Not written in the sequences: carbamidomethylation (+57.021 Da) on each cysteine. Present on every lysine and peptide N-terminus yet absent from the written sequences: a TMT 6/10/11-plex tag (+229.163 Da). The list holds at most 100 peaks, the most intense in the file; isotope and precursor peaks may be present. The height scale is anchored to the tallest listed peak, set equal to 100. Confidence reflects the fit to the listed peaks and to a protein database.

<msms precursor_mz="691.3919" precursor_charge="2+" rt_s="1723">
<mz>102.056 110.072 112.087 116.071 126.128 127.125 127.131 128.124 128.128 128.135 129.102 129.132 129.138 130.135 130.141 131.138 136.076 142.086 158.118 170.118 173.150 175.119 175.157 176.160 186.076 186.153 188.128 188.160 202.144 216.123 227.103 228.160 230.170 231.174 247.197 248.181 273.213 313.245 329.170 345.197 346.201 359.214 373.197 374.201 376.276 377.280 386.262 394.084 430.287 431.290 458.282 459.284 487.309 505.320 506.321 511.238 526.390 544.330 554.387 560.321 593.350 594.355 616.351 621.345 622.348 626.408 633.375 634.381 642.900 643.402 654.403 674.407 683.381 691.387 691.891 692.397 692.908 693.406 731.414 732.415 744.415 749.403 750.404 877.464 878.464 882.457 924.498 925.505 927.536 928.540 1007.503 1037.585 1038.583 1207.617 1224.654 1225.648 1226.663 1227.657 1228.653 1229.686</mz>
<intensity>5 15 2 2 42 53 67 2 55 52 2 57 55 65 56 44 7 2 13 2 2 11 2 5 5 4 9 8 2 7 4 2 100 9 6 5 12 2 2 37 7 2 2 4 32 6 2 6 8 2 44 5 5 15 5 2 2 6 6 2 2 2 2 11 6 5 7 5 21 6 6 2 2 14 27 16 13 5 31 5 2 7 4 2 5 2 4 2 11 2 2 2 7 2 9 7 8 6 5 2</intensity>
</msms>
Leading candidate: DLYQQEK
Certainty: 99%
Modifications: only the fixed ones; Elemental formula: C56[13C]8H102N12[15N]2O19; Monoisotopic mass: 1380.7655 Da; Explained intensity: 71%; Protein: Calcium-transporting ATPase type 2C member 1 (Atp2c1, Q80XR2); Protein positions: 507-513; Observed mass: 1380.769 Da; Order not shown by the fragments: none
Matched peaks: 376.276 (y1+); 505.320 (y2+); 633.375 (y3+); 924.498 (y5+); 1037.585 (y6+); 345.197 (b1+); 458.282 (b2+); 621.345 (b3+); 749.403 (b4+); 877.464 (b5+); 487.309 (y2-H2O+); 616.351 (y3-NH3+); 744.415 (y4-NH3+); 430.287 (a2+); 593.350 (a3+); 691.387 (prec++); 102.056 (immonium E); 136.076 (immonium Y); 230.170 (intact tag); 126.128 (reporter ion); 127.125 (reporter ion); 127.131 (reporter ion); 128.124 (reporter ion); 128.128 (reporter ion); 128.135 (reporter ion); 129.132 (reporter ion); 129.138 (reporter ion); 130.135 (reporter ion); 130.141 (reporter ion); 131.138 (reporter ion); 231.174 (intact tag isotope); 346.201 (b1+ isotope); 377.280 (y1+ isotope); 431.290 (a2+ isotope); 459.284 (b2+ isotope); 506.321 (y2+ isotope); 622.348 (b3+ isotope); 634.381 (y3+ isotope); 750.404 (b4+ isotope); 925.505 (y5+ isotope)

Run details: The sample was obtained from Mus musculus. Sample conditions: strain: C57BL/6 background; material: tibialis anterior muscle; health: mixed: healthy and Duchenne muscular dystrophy models; time: 80 weeks of age; multiplexed genotypes: wild type, mdx, mdx52 (3 mice each); fraction: IEF fraction 39. Proteolytic enzyme: trypsin. Peptides were fragmented with HCD and the spectra were recorded on Q Exactive.